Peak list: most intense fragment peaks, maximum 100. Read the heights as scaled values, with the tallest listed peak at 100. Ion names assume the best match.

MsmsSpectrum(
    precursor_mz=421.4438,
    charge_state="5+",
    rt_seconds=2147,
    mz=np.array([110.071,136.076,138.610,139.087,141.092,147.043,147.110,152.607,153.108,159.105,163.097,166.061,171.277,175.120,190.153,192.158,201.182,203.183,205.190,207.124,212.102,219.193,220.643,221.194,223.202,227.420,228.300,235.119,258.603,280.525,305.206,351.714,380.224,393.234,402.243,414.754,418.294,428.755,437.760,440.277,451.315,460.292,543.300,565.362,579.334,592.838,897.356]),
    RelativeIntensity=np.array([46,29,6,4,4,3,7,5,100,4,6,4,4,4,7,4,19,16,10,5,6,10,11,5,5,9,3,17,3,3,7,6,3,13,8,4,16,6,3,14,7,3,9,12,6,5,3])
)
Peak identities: 451.315 is y1 | 418.294 is b1 | 565.362 is b2 | 351.714 is b3²⁺ | 402.243 is b4²⁺ | 437.760 is b5²⁺ | 543.300 is b7²⁺ | 592.838 is b8²⁺ | 393.234 is b4-H2O²⁺ | 428.755 is b5-H2O²⁺ | 110.071 is imm. H | 136.076 is imm. Y
First choice: (itraq8)-LFHTAPNVPHYAK(itraq8)
Match probability: 0.99
Monoisotopic mass: 2102.1887 Da | Intensity explained: 33% | Bonds covered: 8 of 12 | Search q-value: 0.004 | Order taken from the database: P6-N7, P9-A12

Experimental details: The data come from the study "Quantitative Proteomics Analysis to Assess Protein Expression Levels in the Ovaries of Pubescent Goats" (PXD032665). The origin of the sample is Capra hircus. Sample details: strain: Anhui white goat; material: ovary; itraq mix: prepubertal and pubertal ovaries. Digestion was done with trypsin. Instrument = Q Exactive HF.